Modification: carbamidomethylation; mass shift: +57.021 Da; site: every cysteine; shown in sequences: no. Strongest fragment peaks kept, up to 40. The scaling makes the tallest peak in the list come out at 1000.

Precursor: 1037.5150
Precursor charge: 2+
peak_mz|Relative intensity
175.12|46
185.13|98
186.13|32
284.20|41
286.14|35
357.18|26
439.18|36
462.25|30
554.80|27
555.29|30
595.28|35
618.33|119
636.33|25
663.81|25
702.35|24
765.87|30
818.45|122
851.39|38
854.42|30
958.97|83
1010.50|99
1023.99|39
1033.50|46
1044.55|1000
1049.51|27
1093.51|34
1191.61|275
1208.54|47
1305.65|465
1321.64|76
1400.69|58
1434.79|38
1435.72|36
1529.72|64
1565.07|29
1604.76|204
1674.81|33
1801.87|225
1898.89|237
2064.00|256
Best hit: LAVADPSVLDELSLDEEMK (prob. 0.90)
Elemental formula: C89H148N20O34S | Calculated mass: 2073.0188 Da | Error: -1.6 ppm | Explained intensity: 14% | Bonds covered: 7 of 18
Ion assignments: 851.39 y7; 1093.51 y9 +EL; 1208.54 y10 +D; 1321.64 y11 +L; 1604.76 y14 +PSV; 185.13 b2 +LA; 284.20 b3 +V; 702.35 y12-NH3++; 636.33 b7-H2O

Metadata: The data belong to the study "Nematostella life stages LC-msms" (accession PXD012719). Sample origin: Nematostella vectensis. Enzymatic digestion was performed using trypsin. What were the spectra measured on? Q Exactive. Where isotope peaks gave a fragment's charge, it was converted to its singly charged m/z.